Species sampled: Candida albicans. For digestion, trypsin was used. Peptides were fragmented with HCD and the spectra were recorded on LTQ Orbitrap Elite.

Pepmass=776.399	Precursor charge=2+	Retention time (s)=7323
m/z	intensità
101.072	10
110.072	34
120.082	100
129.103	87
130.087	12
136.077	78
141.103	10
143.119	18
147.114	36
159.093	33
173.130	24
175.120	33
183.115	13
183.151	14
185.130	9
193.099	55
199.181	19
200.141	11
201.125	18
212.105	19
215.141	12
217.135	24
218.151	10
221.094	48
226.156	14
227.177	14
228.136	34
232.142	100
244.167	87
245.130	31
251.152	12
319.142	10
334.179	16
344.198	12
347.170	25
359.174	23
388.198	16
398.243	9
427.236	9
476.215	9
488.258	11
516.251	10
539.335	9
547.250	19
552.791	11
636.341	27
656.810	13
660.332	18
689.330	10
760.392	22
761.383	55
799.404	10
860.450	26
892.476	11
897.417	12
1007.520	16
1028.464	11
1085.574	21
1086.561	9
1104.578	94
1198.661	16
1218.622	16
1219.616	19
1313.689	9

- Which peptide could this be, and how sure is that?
  GYINPFVTLAEN[+0.9840]GR (99%)

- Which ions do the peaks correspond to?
  232.142 is y2; 120.082 is imm. F; 1104.578 is y10; 136.077 is imm. Y; 193.099 is a2; 761.383 is y7; 221.094 is b2; 228.136 is internal-IN; 175.120 is y1; 245.130 is internal-PF; 860.450 is y8; 347.170 is y3; 217.135 is internal-PF-CO; 173.130 is internal-VT-CO; 359.174 is internal-NPF; 212.105 is internal-NP; 547.250 is y5; 1219.616 is y11 M+1; 201.125 is internal-VT; 660.332 is y6; 1007.520 is y9; 1218.622 is y11; 334.179 is b3; 183.115 is internal-VT-H2O; 215.141 is internal-TL; 344.198 is internal-PFV; 200.141 is internal-IN-CO; 552.791 is y10++; 1313.689 is y12-H2O; 185.130 is internal-LA; 476.215 is y4; 1086.561 is y10-H2O

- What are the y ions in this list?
  y1, y2, y3, y4, y5, y6, y7, y8, y9, y10 and y11.

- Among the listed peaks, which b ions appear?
  b2 and b3.

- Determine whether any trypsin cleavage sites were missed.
  There are none.

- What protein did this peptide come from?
  Protein transport protein SEC24 (SEC24, Q5AQ76), residues 236 to 249.